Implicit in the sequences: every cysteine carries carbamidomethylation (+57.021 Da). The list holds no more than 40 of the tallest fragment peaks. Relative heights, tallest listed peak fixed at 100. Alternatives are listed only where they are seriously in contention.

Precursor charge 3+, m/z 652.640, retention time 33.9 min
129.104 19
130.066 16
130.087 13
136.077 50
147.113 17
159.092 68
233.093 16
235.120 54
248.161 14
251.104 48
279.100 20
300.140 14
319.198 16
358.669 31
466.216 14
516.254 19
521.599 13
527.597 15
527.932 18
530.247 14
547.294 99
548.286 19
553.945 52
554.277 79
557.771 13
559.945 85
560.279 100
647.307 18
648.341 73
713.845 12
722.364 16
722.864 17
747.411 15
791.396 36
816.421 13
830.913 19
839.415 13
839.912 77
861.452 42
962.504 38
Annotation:
147.113  y1
248.161  y2
319.198  y3
547.294  y5
648.341  y6
747.411  y7
861.452  y8
962.504  y9
722.364  y13^2
527.597  y14^3
839.415  y15^2
559.945  y15^3
279.100  b2
129.104  y1-H2O
130.087  y1-NH3
713.845  y13-NH3^2
251.104  a2
235.120  int PH
300.140  int PMA
530.247  int PHTGH
136.077  Imm-Y
159.092  Imm-W
527.932  y14^3 isotope
560.279  y15^3 isotope
722.864  y13^2 isotope
Assignment: YDPHTGHWTNVTPMATK (0.99)
Mods: none
Calculated monoisotopic mass: 1954.8996 Da
Bonds covered: 11 of 16
Organism: Homo sapiens
Stretches of unproven order: Y1-D2, T5-W8, P13-M14

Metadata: Organism: Homo sapiens. The enzyme used for digestion was trypsin. Dissociation method: HCD.